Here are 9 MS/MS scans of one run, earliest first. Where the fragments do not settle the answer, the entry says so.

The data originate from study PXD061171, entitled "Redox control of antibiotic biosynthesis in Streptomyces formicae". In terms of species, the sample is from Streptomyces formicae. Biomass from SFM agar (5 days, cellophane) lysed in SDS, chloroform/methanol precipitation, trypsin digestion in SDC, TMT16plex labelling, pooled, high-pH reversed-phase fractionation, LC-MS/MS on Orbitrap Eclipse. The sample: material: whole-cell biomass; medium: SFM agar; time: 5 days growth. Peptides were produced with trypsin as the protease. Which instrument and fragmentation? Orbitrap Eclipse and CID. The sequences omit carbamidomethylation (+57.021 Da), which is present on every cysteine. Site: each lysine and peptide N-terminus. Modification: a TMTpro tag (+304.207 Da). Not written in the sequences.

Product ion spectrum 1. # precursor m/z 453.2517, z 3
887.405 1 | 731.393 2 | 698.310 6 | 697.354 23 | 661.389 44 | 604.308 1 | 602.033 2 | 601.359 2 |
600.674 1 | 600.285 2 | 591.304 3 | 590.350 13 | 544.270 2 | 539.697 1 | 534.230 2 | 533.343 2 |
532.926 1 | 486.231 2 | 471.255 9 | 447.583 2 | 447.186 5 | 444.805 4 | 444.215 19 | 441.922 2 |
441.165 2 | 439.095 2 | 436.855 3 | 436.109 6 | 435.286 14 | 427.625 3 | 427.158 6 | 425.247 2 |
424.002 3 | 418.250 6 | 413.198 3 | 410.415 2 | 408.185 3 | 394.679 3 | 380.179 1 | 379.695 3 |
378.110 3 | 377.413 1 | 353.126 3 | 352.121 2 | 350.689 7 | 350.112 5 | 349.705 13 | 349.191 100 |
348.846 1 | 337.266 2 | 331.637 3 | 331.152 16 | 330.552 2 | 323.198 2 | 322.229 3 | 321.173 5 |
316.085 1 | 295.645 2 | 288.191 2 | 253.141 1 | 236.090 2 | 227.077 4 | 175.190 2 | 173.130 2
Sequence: VEGAPEPQAR, probability 0.75; another sequence or form, probability 0.25
Peak identities: 349.191 [y6++] | 413.198 [y8++] | 447.583 [precursor-NH3+++] | 471.255 [y4] | 533.343 [b2] | 590.350 [b3] | 661.389 [b4] | 697.354 [y6]

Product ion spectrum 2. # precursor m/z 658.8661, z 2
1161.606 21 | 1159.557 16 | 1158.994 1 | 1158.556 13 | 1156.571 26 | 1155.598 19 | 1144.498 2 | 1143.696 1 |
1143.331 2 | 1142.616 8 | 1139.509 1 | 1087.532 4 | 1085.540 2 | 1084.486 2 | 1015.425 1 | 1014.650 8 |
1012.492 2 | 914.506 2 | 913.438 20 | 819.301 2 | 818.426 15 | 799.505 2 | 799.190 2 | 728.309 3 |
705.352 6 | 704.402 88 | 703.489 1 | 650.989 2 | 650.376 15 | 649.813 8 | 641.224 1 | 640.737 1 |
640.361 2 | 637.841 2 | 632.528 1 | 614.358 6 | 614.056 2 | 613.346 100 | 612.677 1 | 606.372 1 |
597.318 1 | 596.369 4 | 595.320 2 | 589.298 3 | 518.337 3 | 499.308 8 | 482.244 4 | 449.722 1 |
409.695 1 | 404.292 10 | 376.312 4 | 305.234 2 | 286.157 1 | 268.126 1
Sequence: VNADNPVQR, probability 0.99
Organism: Streptomyces formicae
Peak identities: 286.157 [y2-NH3] | 404.292 [b1] | 499.308 [y4] | 518.337 [b2] | 613.346 [y5] | 614.358 [y5 M+1] | 650.376 [precursor-NH3++] | 704.402 [b4] | 818.426 [b5] | 913.438 [y8] | 1142.616 [b8]

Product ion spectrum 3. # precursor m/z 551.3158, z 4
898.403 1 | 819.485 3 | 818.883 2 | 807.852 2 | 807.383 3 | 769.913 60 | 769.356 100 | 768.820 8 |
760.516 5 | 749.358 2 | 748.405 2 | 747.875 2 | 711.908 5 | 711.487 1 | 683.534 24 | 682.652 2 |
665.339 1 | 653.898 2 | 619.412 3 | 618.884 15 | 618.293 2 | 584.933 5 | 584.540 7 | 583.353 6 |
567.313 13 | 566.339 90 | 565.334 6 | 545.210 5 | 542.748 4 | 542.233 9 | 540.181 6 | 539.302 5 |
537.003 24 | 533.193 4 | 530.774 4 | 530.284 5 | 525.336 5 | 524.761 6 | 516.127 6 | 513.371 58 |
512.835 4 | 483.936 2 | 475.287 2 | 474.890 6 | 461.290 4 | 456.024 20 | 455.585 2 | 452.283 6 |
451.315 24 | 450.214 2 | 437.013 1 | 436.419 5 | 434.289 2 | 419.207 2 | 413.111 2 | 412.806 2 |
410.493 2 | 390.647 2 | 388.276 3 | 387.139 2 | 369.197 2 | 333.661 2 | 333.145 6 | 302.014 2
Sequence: KALDEAEGDVDK, probability 0.90
Organism: Streptomyces formicae
Peak identities: 434.289 [y1-NH3] | 451.315 [y1] | 566.339 [y2] | 583.353 [b5++] | 618.884 [b6++] | 711.908 [b8++]

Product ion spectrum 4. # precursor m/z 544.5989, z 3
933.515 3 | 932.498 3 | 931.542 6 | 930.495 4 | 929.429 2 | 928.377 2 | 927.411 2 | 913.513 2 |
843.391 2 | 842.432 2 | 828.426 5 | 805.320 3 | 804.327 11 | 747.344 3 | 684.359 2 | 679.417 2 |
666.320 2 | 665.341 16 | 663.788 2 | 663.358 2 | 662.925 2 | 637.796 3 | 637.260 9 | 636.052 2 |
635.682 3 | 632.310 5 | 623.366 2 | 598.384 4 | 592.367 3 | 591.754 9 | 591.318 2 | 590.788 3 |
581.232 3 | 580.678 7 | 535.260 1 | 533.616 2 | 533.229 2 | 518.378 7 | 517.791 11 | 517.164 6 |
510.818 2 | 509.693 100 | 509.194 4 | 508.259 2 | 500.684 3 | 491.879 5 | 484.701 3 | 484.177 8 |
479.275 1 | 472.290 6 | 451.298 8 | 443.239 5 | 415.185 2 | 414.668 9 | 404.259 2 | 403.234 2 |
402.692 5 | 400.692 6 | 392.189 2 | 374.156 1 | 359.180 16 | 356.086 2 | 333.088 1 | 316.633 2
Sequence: SSWYGDCLPSR, probability 0.90
Peak identities: 402.692 [y7++] | 451.298 [a2] | 472.290 [y4] | 479.275 [b2] | 632.310 [y5] | 665.341 [b3] | 747.344 [y6] | 828.426 [b4]

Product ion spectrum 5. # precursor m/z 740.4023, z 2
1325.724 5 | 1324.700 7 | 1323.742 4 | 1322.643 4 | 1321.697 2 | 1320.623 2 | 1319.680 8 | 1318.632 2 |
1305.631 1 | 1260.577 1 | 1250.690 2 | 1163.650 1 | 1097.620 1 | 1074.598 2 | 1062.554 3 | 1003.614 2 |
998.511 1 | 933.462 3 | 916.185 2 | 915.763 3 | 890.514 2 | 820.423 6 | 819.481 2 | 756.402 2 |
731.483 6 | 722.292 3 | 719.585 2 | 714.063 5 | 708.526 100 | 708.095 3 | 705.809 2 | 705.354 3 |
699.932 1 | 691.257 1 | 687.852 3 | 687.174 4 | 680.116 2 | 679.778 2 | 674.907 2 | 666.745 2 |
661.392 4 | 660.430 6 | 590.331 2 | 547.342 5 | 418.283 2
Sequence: LEIPLGAM[Oxidation]CR, probability 0.90
Peak identities: 418.283 [b1] | 547.342 [b2] | 660.430 [b3] | 933.462 [y8] | 998.511 [y9-CH4SO]

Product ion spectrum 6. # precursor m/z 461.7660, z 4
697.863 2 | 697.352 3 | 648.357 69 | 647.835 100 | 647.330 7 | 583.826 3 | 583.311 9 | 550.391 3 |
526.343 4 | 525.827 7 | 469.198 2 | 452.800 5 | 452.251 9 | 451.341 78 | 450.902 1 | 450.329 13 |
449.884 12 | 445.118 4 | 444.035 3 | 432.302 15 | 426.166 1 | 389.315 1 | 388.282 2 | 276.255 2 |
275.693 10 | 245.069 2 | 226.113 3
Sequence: RFDDVLDEVK, probability 0.70; RFDDVIDEVK, probability 0.15
Peak identities (first sequence): 275.693 [y2++] | 550.391 [y2] | 583.311 [b7++] | 647.835 [b8++] | 697.352 [b9++] | 697.863 [b9++ M+1]

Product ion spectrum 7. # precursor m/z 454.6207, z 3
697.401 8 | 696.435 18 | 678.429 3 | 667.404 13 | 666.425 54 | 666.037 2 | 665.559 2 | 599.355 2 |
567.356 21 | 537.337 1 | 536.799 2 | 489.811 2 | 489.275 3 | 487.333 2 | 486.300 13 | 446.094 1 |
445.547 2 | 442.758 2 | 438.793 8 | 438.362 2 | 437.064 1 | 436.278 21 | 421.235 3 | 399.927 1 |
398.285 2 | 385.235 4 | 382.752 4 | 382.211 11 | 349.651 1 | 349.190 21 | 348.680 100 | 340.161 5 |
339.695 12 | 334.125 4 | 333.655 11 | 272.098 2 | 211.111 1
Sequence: VYVPLTLPR, probability 0.90
Organism: Streptomyces formicae
Peak identities: 486.300 [y4] | 567.356 [b2] | 666.425 [b3] | 678.429 [y6-H2O] | 696.435 [y6]

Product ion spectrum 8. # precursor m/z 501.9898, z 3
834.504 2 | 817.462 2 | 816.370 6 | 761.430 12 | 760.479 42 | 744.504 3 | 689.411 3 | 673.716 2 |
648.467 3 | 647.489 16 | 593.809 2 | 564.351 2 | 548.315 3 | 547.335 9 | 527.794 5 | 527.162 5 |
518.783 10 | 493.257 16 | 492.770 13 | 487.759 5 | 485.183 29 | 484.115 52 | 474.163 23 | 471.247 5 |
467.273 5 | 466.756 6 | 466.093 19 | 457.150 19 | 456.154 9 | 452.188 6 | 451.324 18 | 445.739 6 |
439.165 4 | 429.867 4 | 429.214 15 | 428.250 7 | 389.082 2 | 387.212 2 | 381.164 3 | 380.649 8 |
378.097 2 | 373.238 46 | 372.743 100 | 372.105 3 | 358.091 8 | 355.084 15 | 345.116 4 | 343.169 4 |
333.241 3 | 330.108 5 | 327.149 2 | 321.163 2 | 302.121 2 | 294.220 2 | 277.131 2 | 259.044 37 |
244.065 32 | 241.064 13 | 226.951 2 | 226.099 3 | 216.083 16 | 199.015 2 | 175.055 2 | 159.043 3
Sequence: VLGWPPVK, probability 0.90
Organism: Streptomyces formicae
Peak identities: 372.743 [y4++] | 373.238 [y4++ M+1] | 451.324 [y1] | 744.504 [y4] | 760.479 [b4]

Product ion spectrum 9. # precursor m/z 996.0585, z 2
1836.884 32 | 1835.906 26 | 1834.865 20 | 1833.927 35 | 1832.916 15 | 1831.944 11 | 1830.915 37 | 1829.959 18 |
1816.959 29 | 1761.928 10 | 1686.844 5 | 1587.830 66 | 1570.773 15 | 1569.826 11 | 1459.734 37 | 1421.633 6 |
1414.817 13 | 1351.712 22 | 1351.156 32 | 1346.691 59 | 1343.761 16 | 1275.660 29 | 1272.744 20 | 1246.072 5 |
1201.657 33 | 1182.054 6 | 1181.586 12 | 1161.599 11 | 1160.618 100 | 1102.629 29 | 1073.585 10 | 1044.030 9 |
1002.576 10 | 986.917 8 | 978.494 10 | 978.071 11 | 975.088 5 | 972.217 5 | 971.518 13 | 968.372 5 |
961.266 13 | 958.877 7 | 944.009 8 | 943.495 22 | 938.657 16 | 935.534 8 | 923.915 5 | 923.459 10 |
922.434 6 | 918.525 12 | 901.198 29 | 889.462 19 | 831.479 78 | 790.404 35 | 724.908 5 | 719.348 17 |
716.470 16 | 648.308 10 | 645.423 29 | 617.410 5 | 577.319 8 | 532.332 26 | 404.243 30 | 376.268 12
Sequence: VQIADSALVAAASLSDR, probability 0.99
Organism: Streptomyces formicae
Peak identities: 532.332 [b2] | 617.410 [a3] | 645.423 [b3] | 648.308 [y6] | 716.470 [b4] | 719.348 [y7] | 790.404 [y8] | 831.479 [b5] | 889.462 [y9] | 918.525 [b6] | 971.518 [b7-H2O] | 1002.576 [y10] | 1073.585 [y11] | 1102.629 [b8] | 1160.618 [y12] | 1201.657 [b9] | 1272.744 [b10] | 1275.660 [y13] | 1343.761 [b11] | 1346.691 [y14] | 1414.817 [b12] | 1459.734 [y15] | 1569.826 [y16-H2O] | 1570.773 [y16-NH3] | 1587.830 [y16] | 1816.959 [b16]